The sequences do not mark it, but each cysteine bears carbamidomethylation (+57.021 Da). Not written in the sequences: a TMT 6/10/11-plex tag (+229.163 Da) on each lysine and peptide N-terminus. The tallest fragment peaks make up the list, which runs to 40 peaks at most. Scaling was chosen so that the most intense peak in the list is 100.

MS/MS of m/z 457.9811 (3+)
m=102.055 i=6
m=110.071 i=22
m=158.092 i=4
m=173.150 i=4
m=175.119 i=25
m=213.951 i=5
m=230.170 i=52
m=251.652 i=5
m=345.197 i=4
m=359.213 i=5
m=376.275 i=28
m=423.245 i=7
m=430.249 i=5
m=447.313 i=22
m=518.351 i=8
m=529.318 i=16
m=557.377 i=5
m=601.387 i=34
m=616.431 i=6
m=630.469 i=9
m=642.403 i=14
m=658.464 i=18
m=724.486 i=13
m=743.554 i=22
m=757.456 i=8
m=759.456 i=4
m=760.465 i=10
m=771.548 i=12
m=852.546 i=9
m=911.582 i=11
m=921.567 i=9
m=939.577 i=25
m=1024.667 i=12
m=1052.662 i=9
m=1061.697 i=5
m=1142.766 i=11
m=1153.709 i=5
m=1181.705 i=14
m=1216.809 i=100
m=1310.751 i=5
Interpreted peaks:
* 447.313 = y(2)+ +KA
* 601.387 = y(4)+ +PG
* 658.464 = b(2)+ +AK
* 771.548 = b(3)+ +I
* 630.469 = a(2)+
* 743.554 = a(3)+
* 230.170 = cleaved tag
Interpretation: AKIPGKA
Conf.: 85%
Also possible: anything else, probability 15%
Mods: only the fixed ones
Chemical formula: C55[13C]12H117N12[15N]3O14
Theoretical neutral mass: 1370.9218 Da
Precursor error: -0.2 ppm
Precursor neutral mass: 1370.921 Da

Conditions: In terms of species, the sample is from Homo sapiens. Experimental condition: material: esophageal biopsy; multiplexed: Barrett's esophagus, paired adjacent normal and non-Barrett's control biopsies. Enzyme used for proteolysis: trypsin. Measurements were performed with Q Exactive HF-X as the instrument. These are deconvoluted peaks, so an ion of higher charge, the precursor included, can appear at its 1+ m/z.